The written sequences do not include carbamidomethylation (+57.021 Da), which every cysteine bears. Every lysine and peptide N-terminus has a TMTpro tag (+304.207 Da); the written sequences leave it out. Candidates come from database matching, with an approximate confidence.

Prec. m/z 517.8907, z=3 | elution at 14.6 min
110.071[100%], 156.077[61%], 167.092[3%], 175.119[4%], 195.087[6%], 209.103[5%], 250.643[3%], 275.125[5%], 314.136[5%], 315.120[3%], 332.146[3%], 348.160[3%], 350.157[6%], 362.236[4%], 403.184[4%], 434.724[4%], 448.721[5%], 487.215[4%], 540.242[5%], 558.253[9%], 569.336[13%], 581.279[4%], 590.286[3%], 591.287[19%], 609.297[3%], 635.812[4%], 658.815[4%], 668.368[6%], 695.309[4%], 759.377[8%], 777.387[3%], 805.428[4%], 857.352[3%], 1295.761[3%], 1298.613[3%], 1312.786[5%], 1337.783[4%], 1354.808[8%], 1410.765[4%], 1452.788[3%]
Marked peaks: y1 +H = 156.077, y3 +GH = 350.157, y4 +H = 487.215, y5 +A = 558.253, y6 +H = 695.309, y6 2+ = 348.160, b1 +G = 362.236, b5 = 857.352, y2-H2O = 275.125, y3-H2O = 332.146, b3-H3PO4 = 591.287, b5-H3PO4 = 759.377, b6-H3PO4 2+ = 448.721, b9-H3PO4 2+ = 581.279, b10-H3PO4 = 1298.613, internal HG-CO = 167.092, internal HG = 195.087, internal AH = 209.103, internal HAHG = 403.184, Imm-H = 110.071
Candidates:
- GCS[Phospho]PAHAHGHH, 99%
Mods: phosphorylation on S3; Formula: C55[13C]7H92N21[15N]2O20PS; Monoisotopic mass: 1550.6523 Da; Matched intensity: 74%; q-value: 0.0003; Residues the ladder does not order: C2-A5, G9-H10

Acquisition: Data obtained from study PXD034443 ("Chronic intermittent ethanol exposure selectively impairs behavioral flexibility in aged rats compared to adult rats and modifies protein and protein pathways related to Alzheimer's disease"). Biological source: Rattus norvegicus. The sample: material: hippocampus; time: aged (70 weeks old at start); extract: phosphopeptide enrichment; tmt mix: ethanol gavage and water gavage rats; fraction: 5. For digestion, trypsin was used. Instrument for these spectra: Q Exactive HF.